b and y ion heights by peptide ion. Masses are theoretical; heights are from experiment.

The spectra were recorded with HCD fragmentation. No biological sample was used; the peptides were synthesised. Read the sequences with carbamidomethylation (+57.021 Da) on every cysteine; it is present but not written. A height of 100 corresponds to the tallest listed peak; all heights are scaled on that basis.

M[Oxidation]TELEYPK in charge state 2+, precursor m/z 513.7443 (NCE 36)
244.166 100 y2
407.229 32 y3
649.356 26 y5
778.398 18 y6
147.113 16 y1
536.271 15 y4
249.090 14 b2
879.446 4 y7
378.133 4 b3
491.217 1 b4

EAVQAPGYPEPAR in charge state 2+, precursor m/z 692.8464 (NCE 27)
886.442 100 y8
957.479 24 y9
569.304 21 y5
499.251 16 b5
201.087 12 b2
1085.537 10 y10
443.725 10 y8^2
428.214 7 b4
300.155 6 b3
343.209 6 y3
789.389 4 y7
479.243 4 y9^2
816.389 2 b8
732.367 2 y6
543.272 2 y10^2
592.807 1 y11^2
472.251 1 y4
1184.606 1 y11
175.119 1 y1
596.304 1 b6
653.325 1 b7
1042.484 1 b10
366.687 1 y6^2
628.325 1 y12^2

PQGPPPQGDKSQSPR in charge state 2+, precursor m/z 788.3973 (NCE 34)
1196.602 100 y11
647.331 84 y12^2
598.805 83 y11^2
1099.549 77 y10
675.842 75 y13^2
1350.676 60 y13
702.389 45 y6
226.119 39 b2
283.140 32 b3
874.438 31 y8
1293.655 27 y12
550.278 26 y10^2
380.193 14 b4
574.294 13 y5
574.298 13 b6
272.172 12 y2
477.246 10 b5
359.204 8 y3
1002.496 7 y9
1002.500 7 b10
739.871 6 y14^2
817.416 6 y7
1304.623 4 b13
487.262 3 y4
1217.591 3 b12

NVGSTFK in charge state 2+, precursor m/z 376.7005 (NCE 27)
539.282 100 y5
147.113 37 y1
294.181 19 y2
638.351 11 y6
214.119 11 b2
482.261 8 y4
395.229 8 y3

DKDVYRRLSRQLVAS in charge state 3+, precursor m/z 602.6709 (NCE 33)
177.087 100 y2
106.050 97 y1
781.942 75 y13^2
724.428 72 y12^2
359.156 63 b3
467.249 51 b7^2
244.129 44 b2
873.515 41 y8
515.312 38 y9^2
645.357 32 b10^2
815.463 25 b13^2
593.362 24 y10^2
850.981 24 b14^2
765.929 17 b12^2
760.431 17 y7
674.894 17 y11^2

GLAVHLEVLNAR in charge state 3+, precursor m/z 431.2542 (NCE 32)
476.272 100 y8^2
701.394 94 y6
814.478 93 y7
572.352 34 y5
473.283 29 y4
171.113 28 b2
561.325 27 y10^2
360.199 22 y3
175.119 22 y1
523.803 18 b10^2
951.537 15 y8
525.806 10 y9^2
720.404 6 b7
246.156 5 y2
478.277 3 b5
819.472 3 b8
591.361 2 b6
242.150 2 b3

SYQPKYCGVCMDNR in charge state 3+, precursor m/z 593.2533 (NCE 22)
700.299 100 y11^2
695.260 38 y5
764.329 26 y12^2
251.103 17 b2
535.229 10 y4
379.161 10 b3
348.134 9 y5^2
984.424 8 b8
289.162 6 y2
542.250 4 b9^2
651.773 3 y10^2
1083.493 3 b9
404.189 3 y3
851.350 3 y7
1174.444 2 y9
622.265 2 b10^2
794.328 2 y6
492.716 2 b8^2
175.119 1 y1

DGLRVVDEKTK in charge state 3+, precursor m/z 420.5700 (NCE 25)
620.325 100 y5
253.153 99 y4^2
544.327 71 y9^2
755.405 70 b7
541.309 69 b5
572.838 53 y10^2
487.785 49 y8^2
505.298 28 y4
442.241 22 b4
310.666 19 y5^2
640.378 19 b6
271.158 16 b5^2
248.160 14 y2
173.056 14 b2
320.692 11 b6^2
719.393 11 y6
360.200 11 y6^2
378.206 10 b7^2
376.255 9 y3
221.624 8 b4^2
147.113 8 y1
557.299 7 b10^2
884.447 4 b8
188.631 4 y3^2
409.735 3 y7^2
286.140 2 b3
506.775 2 b9^2
818.462 2 y7
442.727 1 b8^2

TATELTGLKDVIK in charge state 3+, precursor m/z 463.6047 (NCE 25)
608.861 100 y11^2
173.092 22 b2
644.380 21 y12^2
493.816 12 y9^2
558.337 11 y10^2
458.261 7 b9^2
147.113 6 y1
873.540 5 y8
772.493 4 y7
986.624 3 y9
437.274 3 y8^2
359.265 2 y3
602.387 2 y5
260.197 2 y2
474.292 2 y4
274.140 1 b3
386.750 1 y7^2
715.471 1 y6
1129.610 1 b11
515.774 1 b10^2
516.266 1 b5
301.697 1 y5^2
1115.667 1 y10
403.182 1 b4
1030.542 1 b10
358.239 1 y6^2

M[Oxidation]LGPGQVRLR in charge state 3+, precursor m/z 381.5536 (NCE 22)
441.767 100 y8^2
413.256 23 y7^2
498.309 18 y9^2
261.127 8 b2
318.148 2 b3
364.730 1 y6^2
272.190 1 y4^2
175.119 1 y1
288.203 1 y2
428.229 1 b8^2
444.304 1 y3